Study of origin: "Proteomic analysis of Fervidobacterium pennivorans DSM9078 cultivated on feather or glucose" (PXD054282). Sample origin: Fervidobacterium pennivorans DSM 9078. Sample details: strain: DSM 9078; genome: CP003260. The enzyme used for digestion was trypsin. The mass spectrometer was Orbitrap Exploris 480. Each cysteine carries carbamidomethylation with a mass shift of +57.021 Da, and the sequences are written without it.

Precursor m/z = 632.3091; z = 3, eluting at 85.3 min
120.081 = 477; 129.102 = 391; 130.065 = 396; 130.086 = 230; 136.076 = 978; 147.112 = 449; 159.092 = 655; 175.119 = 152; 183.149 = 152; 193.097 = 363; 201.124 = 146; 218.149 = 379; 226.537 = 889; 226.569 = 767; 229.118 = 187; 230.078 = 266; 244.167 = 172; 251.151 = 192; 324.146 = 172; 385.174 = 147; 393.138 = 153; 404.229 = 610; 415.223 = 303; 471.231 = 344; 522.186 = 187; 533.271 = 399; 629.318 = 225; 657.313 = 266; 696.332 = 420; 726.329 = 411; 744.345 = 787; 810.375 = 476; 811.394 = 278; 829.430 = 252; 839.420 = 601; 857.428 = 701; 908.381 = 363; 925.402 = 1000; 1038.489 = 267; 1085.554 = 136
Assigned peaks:
* 147.112 = y1+
* 218.149 = y2+
* 404.229 = y3+
* 533.271 = y4+
* 696.332 = y5+
* 810.375 = y6+
* 925.402 = y7+
* 1038.489 = y8+
* 471.231 = b4+
* 657.313 = b5+
* 744.345 = b6+
* 857.428 = b7+
* 129.102 = y1-H2O+
* 130.086 = y1-NH3+
* 201.124 = y2-NH3+
* 908.381 = y7-NH3+
* 726.329 = b6-H2O+
* 839.420 = b7-H2O+
* 193.097 = a2+
* 629.318 = a5+
* 829.430 = a7+
* 229.118 = ID internal
* 230.078 = DN internal
* 251.151 = LH internal
* 324.146 = HW internal
* 393.138 = DNY internal
* 136.076 = Y immonium
* 159.092 = W immonium
Putative peptide: GYLHWSIIDNYEWAK - very high
Elemental formula: C91H123N21O24
Calculated monoisotopic mass: 1893.9050 Da
Intensity explained: 74%
Bonds covered: 11 of 14
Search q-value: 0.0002
Protein match: Beta-glucosidase/6-phospho-beta-glucosidase/beta-galactosidase (Ferpe_1843, H9UEF1)
Residues: 401-415
Order not shown by the fragments: G1-H4